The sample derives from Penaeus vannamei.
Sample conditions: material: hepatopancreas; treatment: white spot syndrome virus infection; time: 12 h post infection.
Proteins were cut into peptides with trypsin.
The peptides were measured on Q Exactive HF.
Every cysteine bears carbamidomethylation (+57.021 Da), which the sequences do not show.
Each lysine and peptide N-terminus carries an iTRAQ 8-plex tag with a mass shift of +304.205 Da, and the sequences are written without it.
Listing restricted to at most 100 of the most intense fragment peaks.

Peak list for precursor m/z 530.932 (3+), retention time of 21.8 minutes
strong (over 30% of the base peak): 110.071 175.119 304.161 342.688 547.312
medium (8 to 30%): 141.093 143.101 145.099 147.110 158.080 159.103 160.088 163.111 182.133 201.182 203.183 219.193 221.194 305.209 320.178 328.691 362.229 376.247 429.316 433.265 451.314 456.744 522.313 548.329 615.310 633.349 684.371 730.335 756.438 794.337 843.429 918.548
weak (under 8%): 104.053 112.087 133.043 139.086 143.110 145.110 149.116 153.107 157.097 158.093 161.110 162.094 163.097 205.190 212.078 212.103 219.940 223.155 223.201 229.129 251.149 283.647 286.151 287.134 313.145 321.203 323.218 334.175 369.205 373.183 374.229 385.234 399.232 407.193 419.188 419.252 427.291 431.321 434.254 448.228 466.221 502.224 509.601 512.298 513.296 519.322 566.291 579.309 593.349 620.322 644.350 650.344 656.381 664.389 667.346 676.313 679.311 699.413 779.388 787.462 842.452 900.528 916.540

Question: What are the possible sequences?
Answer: AGNHIDIM(ox)N(deam)ER
Match probability: 99%

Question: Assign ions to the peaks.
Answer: 104.053 immonium M, 110.071 immonium H, 112.087 immonium R-NH3, 158.093 y1-NH3, 175.119 y1, 223.155 int HI-CO, 251.149 int HI, 286.151 y2-H2O, 287.134 y2-NH3, 304.161 y2, 334.175 b4-NH3^2+, 342.688 b4^2+, 376.247 b1, 399.232 b5^2+, 419.188 y3, 433.265 b2, 448.228 b6-NH3^2+, 456.744 b6^2+, 502.224 y4-CH4SO, 509.601 precursor-CH4SO^3+, 519.322 a3, 547.312 b3, 615.310 y5-CH4SO, 656.381 a4, 667.346 b4-NH3, 679.311 y5, 684.371 b4, 730.335 y6-CH4SO, 794.337 y6

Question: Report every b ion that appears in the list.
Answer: b1, b2, b3, b4, b5 and b6.

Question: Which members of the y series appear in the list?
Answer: y1, y2, y3, y5 and y6.

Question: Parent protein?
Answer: Hemocyanin subunit L1 (A0A059TGC6), residues 332 to 342 (not unique: other genes encoding it, 8).